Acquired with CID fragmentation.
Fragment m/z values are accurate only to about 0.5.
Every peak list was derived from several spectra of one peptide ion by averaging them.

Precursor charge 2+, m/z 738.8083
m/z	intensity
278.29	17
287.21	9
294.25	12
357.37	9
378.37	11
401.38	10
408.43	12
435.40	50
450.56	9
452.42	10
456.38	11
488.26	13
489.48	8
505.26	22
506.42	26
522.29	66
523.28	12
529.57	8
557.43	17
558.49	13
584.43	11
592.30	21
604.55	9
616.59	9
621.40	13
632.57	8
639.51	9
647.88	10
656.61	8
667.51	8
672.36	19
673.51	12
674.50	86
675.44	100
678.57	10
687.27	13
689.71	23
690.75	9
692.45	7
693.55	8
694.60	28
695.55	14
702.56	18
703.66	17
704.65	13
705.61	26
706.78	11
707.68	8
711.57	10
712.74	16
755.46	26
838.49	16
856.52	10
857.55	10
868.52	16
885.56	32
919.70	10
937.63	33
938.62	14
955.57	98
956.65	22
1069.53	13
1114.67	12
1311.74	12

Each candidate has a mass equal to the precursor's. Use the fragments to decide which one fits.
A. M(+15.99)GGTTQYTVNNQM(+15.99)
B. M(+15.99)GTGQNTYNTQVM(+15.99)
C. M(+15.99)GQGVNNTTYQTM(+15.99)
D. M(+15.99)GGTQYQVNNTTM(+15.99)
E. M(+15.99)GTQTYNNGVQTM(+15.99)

(A)
Matched b and y ions by option: 12 for A, 3 for B, 4 for C, 3 for D and 1 for E.

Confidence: 99%
Ion assignments: y2 294.25, y3 408.43, y4 522.29, y5 621.40, y7 885.56, y9 1114.67, b6 592.30, b7 755.46, b8 856.52, b9 955.57, b10 1069.53, b12 1311.74, y4-NH3 505.26, y7-NH3 868.52, b8-H2O 838.49, b9-H2O 937.63, y4 iso1 523.28, b9-H2O iso1 938.62, b9 iso1 956.65